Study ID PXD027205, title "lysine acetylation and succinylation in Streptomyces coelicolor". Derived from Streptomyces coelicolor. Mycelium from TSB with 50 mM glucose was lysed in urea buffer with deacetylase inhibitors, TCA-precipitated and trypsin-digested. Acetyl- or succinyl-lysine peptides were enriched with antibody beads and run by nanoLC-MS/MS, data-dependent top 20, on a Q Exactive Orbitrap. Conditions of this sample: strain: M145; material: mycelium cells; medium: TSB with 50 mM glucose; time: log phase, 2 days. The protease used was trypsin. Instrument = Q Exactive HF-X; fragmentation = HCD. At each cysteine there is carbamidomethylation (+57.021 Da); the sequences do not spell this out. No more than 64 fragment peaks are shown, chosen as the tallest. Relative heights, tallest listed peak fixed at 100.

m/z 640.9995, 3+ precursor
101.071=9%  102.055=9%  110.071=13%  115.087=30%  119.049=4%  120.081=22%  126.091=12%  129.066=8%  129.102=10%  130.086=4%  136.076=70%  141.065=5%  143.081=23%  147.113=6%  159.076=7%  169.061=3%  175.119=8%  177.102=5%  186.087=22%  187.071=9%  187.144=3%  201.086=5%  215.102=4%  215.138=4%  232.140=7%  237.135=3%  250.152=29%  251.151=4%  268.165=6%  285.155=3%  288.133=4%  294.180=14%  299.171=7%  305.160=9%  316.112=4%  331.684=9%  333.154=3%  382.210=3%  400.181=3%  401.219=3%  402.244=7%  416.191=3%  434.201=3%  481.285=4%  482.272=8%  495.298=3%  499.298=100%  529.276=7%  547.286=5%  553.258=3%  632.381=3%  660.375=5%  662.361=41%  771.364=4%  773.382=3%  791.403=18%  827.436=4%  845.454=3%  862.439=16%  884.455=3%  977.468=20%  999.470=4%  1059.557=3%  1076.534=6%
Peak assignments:
  175.119 y1 +R
  232.140 y2 +G
  402.244 y3 +K(ac)
  499.298 y4 +P
  250.152 y4++
  662.361 y5 +Y
  331.684 y5++
  791.403 y6 +E
  862.439 y7 +A
  977.468 y8 +D
  1076.534 y9 +V
  129.066 b2 +GA
  186.087 b3 +G
  333.154 b4 +F
  434.201 b5 +T
  547.286 b6 +L
  660.375 b7 +L
  845.454 b9 +GQ
  481.285 y4-H2O
  482.272 y4-NH3
  416.191 b5-H2O
  529.276 b6-H2O
  827.436 b9-H2O
  101.071 a2
  305.160 a4
  159.076 internal-DA-CO
  187.071 internal-DA
  187.144 internal-TL-CO
  201.086 internal-AE
  215.102 internal-VD
  215.138 internal-TL
  268.165 internal-PK(ac)
  285.155 internal-GQV
  299.171 internal-LGQ
  316.112 internal-DAE
  400.181 internal-GQVD
  102.055 imm(E)
  120.081 imm(F)
  126.091 imm(K(ac)-NH3)
  136.076 imm(Y)
Call: GAGFTLLGQVDAEYPK(ac)GR
Est. probability: 99%
PTMs: acetylation on K16 | Theoretical neutral mass: 1919.9741 Da | Share of listed intensity explained: 77% | Backbone bonds with an ion: 15 of 17 | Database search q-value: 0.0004 | Protein match: N-acetyltransferase domain-containing protein (SCO2353, Q9KY37) | Precursor neutral mass: 1919.977 Da | Residues whose order the peaks leave open: G1-A2, G8-Q9